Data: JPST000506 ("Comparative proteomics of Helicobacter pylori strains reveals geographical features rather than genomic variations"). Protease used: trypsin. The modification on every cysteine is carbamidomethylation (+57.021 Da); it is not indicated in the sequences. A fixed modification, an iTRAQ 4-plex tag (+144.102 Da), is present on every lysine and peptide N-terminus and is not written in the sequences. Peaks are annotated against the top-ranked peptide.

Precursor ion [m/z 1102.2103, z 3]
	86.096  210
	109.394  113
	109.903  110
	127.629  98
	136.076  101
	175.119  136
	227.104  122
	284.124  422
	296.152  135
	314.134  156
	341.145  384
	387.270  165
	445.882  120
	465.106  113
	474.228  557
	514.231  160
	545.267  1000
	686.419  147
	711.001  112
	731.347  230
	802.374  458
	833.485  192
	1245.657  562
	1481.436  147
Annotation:
86.096 imm(L/I)
175.119 y1
227.104 internal EP
284.124 internal PAD
314.134 internal PES
341.145 internal PADG
387.270 y3
474.228 b3
545.267 b4
686.419 y6
731.347 b5
802.374 b6
833.485 y7
Top candidate: EEAAWASSSAGNPADGLATEPESVFALDVLR (confidence 90%)
Formula: C141[13C]3H222N37[15N]O51
Error: +2.2 ppm
Bonds covered: 8 of 30
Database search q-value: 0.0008
Stretches of unproven order: E1-A3, S7-V24, A26-D28, V29-L30